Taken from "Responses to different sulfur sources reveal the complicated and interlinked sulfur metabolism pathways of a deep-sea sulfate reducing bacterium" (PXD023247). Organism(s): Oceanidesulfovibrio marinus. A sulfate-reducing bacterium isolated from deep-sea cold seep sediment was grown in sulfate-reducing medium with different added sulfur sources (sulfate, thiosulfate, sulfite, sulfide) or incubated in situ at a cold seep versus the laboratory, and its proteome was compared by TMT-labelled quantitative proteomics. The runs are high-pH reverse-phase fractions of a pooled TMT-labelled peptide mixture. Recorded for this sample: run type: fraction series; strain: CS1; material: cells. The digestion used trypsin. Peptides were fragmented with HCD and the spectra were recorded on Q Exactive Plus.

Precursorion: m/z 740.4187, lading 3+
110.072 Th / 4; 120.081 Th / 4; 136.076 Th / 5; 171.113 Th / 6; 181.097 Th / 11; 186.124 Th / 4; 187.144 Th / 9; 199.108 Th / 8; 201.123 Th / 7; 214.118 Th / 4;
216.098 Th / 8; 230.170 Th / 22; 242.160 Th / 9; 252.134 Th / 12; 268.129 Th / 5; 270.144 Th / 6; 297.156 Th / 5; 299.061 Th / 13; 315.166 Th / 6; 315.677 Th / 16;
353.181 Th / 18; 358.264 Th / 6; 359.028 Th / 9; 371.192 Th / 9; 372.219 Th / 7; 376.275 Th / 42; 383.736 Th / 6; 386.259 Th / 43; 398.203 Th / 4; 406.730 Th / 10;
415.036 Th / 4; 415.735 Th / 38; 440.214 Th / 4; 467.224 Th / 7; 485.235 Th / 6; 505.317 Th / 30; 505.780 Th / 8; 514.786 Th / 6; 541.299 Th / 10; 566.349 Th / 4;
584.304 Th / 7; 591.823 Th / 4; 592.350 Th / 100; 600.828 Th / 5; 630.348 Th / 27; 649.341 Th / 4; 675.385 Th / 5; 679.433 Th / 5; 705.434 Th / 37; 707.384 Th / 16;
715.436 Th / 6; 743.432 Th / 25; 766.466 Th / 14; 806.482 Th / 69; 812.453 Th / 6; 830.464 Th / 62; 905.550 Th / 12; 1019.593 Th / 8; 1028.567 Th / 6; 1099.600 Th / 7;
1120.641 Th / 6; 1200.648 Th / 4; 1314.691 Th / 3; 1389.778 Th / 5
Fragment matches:
* 171.113 = internal PT-CO
* 181.097 = internal PT-H2O
* 186.124 = internal NV-CO
* 199.108 = internal PT
* 201.123 = internal IS
* 214.118 = internal NV
* 216.098 = internal TN
* 230.170 = whole tag
* 252.134 = internal PTA-H2O
* 270.144 = internal PTA
* 297.156 = internal TNV-H2O
* 315.166 = internal TNV
* 358.264 = a2
* 371.192 = internal PTAT
* 376.275 = y1
* 386.259 = b2
* 485.235 = internal PTATN
* 505.317 = y2
* 566.349 = b4-CH4SO
* 584.304 = internal PTATNV
* 592.350 = y3
* 630.348 = b4
* 679.433 = b5-CH4SO
* 705.434 = y4
* 715.436 = a5
* 743.432 = b5
* 766.466 = b6-CH4SO
* 806.482 = y5
* 812.453 = b6-H2O
* 830.464 = b6
* 905.550 = y6
* 1019.593 = y7
* 1028.567 = b8
* 1099.600 = b9
* 1120.641 = y8
* 1200.648 = b10
* 1314.691 = b11
* 1389.778 = y11
Candidate: (+229.16)-GVPM(+15.99)ISPTATNVTISEK(+229.16)
Match confidence: 0.99
Mods: a TMT 6/10/11-plex tag on the N-terminus, oxidation on M4 and a TMT 6/10/11-plex tag on K17
Theoretical neutral mass: 2218.2285 Da
Mass error: +2.6 ppm
Intensity explained: 74%
Cleavages seen: 13 of 16
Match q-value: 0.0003
Precursor neutral mass: 2218.234 Da